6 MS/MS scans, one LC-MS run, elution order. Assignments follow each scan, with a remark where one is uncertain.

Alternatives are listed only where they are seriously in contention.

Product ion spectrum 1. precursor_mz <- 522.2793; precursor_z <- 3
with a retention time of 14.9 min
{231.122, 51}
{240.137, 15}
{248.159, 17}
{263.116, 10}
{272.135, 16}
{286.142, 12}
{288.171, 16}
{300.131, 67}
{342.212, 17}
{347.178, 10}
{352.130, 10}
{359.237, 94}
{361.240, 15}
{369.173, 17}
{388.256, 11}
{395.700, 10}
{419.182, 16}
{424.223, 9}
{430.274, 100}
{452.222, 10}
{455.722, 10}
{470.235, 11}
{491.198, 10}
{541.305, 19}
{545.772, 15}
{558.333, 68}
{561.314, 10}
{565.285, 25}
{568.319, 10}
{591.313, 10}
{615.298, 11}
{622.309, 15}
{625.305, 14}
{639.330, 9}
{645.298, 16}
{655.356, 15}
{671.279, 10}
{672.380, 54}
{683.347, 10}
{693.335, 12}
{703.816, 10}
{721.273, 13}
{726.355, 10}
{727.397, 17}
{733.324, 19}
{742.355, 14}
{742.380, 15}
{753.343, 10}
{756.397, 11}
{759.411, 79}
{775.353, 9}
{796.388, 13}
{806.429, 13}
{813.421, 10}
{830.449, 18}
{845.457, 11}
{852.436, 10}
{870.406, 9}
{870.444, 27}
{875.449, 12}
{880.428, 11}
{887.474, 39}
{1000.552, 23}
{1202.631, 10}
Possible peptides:
1) KHPW(+15.99)LGASNQALAR: 35%
Assignments: 300.131 is internal PW(+15.99) | 342.212 is y3-NH3 | 359.237 is y3 | 430.274 is y4 | 541.305 is y5-NH3 | 558.333 is y5 | 565.285 is b4 | 655.356 is y6-NH3 | 672.380 is y6 | 742.380 is y7-NH3 | 759.411 is y7 | 806.429 is b7 | 813.421 is y8-NH3 | 830.449 is y8 | 870.444 is y9-NH3 | 875.449 is b8-H2O | 887.474 is y9 | 1000.552 is y10 | 1202.631 is y11

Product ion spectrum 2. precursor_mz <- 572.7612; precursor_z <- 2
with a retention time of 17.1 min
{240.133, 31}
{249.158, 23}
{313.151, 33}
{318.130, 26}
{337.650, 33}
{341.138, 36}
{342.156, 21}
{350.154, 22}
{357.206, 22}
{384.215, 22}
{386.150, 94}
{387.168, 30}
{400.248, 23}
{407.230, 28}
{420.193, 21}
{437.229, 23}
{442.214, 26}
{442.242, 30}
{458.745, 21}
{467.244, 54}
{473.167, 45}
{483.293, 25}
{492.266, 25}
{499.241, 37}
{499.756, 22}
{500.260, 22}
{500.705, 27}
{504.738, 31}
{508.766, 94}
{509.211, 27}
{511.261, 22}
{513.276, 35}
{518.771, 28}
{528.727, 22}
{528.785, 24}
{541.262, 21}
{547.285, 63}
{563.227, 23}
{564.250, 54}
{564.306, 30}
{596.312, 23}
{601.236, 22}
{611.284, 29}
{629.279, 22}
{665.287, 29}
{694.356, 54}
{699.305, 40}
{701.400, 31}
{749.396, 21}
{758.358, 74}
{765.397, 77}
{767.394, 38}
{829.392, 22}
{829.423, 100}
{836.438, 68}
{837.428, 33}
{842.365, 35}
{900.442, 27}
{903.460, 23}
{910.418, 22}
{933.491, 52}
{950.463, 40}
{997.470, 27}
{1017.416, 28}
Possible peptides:
1) M(+15.99)PAAFMGM(+31.99)LK: 45%
2) M(+15.99)PAAFM(+31.99)GMLK: 45%
Localization is not certain.
Species: Mus musculus
Assignments (first sequence): 387.168 is b4 | 442.214 is y8-NH3^2+ | 499.241 is y9^2+ | 564.250 is precursor-NH3^2+ | 611.284 is y5 | 665.287 is b6 | 758.358 is y6 | 829.392 is y7 | 900.442 is y8 | 997.470 is y9

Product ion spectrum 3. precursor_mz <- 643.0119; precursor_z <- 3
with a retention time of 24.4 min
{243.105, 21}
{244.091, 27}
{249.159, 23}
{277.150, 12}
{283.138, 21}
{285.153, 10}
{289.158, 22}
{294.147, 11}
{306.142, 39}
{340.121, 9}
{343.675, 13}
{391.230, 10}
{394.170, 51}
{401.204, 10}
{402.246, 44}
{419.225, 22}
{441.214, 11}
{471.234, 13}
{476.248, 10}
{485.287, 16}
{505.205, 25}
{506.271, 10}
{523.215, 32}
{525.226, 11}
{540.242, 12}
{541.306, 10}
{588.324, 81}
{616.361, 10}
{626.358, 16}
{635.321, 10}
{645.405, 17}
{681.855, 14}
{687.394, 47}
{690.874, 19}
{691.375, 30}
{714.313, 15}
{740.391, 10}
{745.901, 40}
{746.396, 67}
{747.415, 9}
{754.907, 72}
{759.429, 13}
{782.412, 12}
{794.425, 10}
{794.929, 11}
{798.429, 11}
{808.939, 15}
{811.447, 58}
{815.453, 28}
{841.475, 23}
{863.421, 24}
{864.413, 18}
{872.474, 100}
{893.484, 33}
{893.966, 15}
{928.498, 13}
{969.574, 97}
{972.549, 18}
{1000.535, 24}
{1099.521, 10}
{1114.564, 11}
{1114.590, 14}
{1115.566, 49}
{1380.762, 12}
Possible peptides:
1) AAYLQEN(-17.03)GKPLDEVLRK: 40%
Assignments: 283.138 is internal N(-17.03)GK | 306.142 is b3 | 391.230 is a4 | 419.225 is b4 | 476.248 is internal AYLQ | 485.287 is y8^2+ | 626.358 is y11^2+ | 690.874 is y12^2+ | 691.375 is y12^2+ iso1 | 745.901 is y13-H2O^2+ | 746.396 is y13-NH3^2+ | 754.907 is y13^2+ | 759.429 is y6 | 811.447 is y14^2+ | 928.498 is y16^2+ | 969.574 is y8 | 1380.762 is y12

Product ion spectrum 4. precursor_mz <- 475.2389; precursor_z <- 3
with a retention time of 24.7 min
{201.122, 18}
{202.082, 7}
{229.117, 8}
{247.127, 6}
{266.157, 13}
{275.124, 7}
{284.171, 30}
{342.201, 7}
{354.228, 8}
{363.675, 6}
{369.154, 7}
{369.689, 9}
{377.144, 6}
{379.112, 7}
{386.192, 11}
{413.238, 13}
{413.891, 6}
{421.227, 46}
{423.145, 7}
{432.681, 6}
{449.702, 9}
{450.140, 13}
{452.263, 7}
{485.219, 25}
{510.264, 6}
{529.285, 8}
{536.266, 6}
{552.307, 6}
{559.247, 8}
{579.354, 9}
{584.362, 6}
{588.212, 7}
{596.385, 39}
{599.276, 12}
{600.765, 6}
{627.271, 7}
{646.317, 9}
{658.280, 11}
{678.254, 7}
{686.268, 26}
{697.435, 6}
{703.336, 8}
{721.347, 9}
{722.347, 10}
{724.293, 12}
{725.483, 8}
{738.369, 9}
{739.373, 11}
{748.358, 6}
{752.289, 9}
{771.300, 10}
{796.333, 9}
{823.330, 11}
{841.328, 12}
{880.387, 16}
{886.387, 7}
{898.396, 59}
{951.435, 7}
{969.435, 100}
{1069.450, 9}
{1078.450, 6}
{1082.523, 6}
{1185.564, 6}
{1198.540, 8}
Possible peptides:
1) ILDIAC(+57.02)W(+31.99)VHHK: 90%
Chemical formula: C64H98N18O17S; Mass error: -9.1 ppm; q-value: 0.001; Species: Mus musculus
Assignments: 284.171 is y2 | 342.201 is b3 | 369.689 is y5^2+ | 413.238 is internal LDIA | 421.227 is y3 | 449.702 is y6^2+ | 450.140 is internal AC(+57.02)W(+31.99) | 485.219 is y7^2+ | 599.276 is y9^2+ | 721.347 is y5-NH3 | 738.369 is y5 | 898.396 is y6 | 969.435 is y7 | 1082.523 is y8

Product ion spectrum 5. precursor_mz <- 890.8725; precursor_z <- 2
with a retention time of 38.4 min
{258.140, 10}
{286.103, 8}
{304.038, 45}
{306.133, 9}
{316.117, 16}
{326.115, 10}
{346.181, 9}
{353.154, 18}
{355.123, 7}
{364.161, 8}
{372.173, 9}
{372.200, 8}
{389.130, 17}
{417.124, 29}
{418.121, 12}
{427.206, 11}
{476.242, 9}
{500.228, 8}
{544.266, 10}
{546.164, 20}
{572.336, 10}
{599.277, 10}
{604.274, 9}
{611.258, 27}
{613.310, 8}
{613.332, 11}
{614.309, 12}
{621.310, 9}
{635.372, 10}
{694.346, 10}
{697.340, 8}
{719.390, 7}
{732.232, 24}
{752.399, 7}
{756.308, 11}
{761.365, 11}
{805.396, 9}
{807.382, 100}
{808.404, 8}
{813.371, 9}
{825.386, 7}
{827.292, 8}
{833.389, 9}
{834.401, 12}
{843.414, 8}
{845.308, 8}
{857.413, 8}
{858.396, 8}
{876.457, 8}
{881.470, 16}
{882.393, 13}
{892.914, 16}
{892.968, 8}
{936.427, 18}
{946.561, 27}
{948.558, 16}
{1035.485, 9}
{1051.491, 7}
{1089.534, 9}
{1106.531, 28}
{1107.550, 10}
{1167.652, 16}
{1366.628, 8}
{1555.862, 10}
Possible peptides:
1) C(+39.99)C(+57.02)LEEGLEPVC(+57.02)FER: 90%
Mass error: +2.1 ppm; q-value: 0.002; Species: Mus musculus
Assignments: 304.038 is b2 | 372.173 is internal LEE | 389.130 is a3 | 417.124 is b3 | 546.164 is b4 | 611.258 is y4 | 732.232 is b6 | 807.382 is y6 | 827.292 is b7-H2O | 845.308 is b7 | 936.427 is y7 | 1106.531 is y9

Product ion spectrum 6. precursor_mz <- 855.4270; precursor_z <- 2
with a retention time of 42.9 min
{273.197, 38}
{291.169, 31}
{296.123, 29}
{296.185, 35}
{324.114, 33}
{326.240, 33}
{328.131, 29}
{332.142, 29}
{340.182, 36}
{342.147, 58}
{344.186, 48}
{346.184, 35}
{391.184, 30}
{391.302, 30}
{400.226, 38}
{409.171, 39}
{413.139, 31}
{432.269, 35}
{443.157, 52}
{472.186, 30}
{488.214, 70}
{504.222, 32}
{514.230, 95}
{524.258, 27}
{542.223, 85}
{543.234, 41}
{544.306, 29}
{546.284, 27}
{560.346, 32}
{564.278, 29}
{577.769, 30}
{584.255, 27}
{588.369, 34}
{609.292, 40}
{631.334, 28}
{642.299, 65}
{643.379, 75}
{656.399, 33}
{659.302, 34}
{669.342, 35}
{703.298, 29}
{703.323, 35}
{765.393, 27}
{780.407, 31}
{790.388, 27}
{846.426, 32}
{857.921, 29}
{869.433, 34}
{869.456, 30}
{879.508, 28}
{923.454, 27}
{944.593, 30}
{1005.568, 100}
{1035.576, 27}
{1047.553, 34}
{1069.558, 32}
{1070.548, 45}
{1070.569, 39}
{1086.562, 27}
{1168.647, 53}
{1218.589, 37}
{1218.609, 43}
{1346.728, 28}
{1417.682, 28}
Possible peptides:
1) C(+39.99)IADVVSLFITVM(+15.99)DK: 70%
Assignments: 328.131 is b3 | 409.171 is y3 | 443.157 is b4 | 514.230 is a5 | 542.223 is b5 | 609.292 is y5 | 846.426 is precursor-H2O^2+ | 869.433 is y7 | 1069.558 is y9 | 1070.569 is y9 iso1 | 1168.647 is y10

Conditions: The biological source of the sample is Mus musculus. The study asks how macrophage metabolism and proteome are reprogrammed in two mouse models of beta-globin disorders: Berkeley sickle cell mice (Berk-ss) and beta-thalassemia mice (Hbbth3/+). Both are compared with background C57BL6/J mice. Spleen macrophages, liver macrophages and peripheral blood mononuclear cells were profiled by metabolomics and proteomics. Sample details: material: spleen macrophages; health: beta-thalassemia; genotype: Hbbth3/+ (heterozygous beta1/beta2 globin deletion). Digested with trypsin. Measurements were performed with timsTOF Pro 2 as the instrument.